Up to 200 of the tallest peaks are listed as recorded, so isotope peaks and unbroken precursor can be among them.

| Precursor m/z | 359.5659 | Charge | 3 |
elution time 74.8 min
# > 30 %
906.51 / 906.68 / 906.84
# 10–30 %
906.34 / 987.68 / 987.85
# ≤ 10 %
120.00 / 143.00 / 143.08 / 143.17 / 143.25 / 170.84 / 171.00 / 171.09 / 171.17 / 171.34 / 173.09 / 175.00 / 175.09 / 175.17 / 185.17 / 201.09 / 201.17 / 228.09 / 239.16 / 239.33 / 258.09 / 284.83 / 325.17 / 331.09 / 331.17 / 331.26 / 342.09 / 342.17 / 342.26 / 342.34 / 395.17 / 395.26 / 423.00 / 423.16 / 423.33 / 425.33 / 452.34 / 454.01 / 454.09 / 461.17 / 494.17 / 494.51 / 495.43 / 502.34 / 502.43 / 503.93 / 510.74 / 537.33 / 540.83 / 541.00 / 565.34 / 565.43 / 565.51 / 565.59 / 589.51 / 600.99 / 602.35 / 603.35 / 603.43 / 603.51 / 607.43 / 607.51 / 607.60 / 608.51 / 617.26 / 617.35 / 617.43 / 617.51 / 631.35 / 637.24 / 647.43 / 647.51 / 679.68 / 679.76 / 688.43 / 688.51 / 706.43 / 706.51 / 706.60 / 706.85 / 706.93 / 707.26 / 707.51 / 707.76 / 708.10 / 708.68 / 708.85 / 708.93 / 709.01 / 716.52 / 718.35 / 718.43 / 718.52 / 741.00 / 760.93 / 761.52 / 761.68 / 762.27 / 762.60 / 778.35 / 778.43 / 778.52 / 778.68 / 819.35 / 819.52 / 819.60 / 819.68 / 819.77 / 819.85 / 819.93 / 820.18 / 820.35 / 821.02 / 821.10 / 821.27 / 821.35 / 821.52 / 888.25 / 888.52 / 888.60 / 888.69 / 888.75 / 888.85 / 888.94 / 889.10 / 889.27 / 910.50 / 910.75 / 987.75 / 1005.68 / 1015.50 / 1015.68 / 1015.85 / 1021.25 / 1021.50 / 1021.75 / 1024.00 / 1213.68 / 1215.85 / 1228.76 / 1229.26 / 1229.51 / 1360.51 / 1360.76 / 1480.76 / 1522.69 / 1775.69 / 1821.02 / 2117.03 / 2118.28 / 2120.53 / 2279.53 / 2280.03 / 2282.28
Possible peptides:
- AVSLVLPHLK (probable, 95%)
Mods: none; Mass error: +0.5 ppm; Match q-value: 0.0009; Precursor neutral mass: 1075.676 Da; Order taken from the database: A1-V2, L4-K10
What each peak is:
| m/z | ion |
|---|---|
| 143.08 | a2 |
| 171.09 | b2 |
| 819.68 | y7 |
| 888.52 | y8-H2O |
| 906.68 | y8 |
| 987.68 | y9-H2O |

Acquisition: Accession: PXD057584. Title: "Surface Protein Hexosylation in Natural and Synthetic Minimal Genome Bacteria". The study covers Mycoplasmoides genitalium G37 and Mycoplasma mycoides subsp. capri str. GM12. Protease: trypsin. The mass spectrometer used for acquisition was LTQ Orbitrap Velos Pro. Fragments were measured at unit resolution, so match them within 0.5 m/z.